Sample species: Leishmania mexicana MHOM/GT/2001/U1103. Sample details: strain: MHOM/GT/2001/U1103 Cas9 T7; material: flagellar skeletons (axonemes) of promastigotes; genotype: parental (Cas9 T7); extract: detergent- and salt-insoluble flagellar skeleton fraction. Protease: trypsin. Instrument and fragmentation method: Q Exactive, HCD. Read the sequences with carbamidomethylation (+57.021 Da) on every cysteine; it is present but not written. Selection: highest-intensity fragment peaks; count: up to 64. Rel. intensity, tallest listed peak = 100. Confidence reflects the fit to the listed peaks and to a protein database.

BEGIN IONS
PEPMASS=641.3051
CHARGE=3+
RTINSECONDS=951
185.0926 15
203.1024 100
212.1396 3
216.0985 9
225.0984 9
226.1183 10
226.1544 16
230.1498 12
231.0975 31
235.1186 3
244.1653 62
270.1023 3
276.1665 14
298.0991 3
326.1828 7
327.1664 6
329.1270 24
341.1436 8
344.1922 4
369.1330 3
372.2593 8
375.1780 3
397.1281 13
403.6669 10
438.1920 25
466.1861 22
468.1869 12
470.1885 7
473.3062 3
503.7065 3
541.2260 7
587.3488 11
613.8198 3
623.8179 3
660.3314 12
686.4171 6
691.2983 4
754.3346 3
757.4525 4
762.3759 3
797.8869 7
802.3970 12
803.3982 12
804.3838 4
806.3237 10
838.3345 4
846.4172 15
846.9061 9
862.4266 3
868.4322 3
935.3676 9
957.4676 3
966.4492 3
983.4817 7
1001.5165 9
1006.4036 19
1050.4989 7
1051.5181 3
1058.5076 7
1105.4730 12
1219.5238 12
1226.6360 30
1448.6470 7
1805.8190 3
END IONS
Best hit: TEPACHPQDEAVNTKPK [99%]
Mods: only the fixed ones | Chemical formula: C80H128N24O29S | Calculated mass: 1920.9000 Da | Matched intensity: 60% | Bonds covered: 11 of 16 | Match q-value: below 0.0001 | From protein: Transmembrane amino acid transporter (LMXM_07_1160, E9ALD5) | Stretches of unproven order: T1-E2, C5-H6, P7-Q8, D9-E10, P16-K17
Matched peaks: 203.1024 = a2+, 244.1653 = y2+, 231.0975 = b2+, 1226.6360 = y11+, 329.1270 = internal PAC, 466.1861 = internal PACH, 226.1544 = y2-H2O+, 846.4172 = y15++, 230.1498 = internal TK, 587.3488 = y5+, 226.1183 = internal PQ, 1001.5165 = y9+, 216.0985 = internal NT, 341.1436 = internal PQD, 372.2593 = y3+, 541.2260 = internal PQDEA, 797.8869 = y14++, 470.1885 = internal PQDE, 326.1828 = internal NTK-H2O, 686.4171 = y6+, 757.4525 = y7+, 691.2983 = internal PACHPQ, 344.1922 = internal NTK, 613.8198 = y11++, 212.1396 = internal TK-H2O, 473.3062 = y4+, 762.3759 = y13++, 369.1330 = internal ACH, 235.1186 = internal HP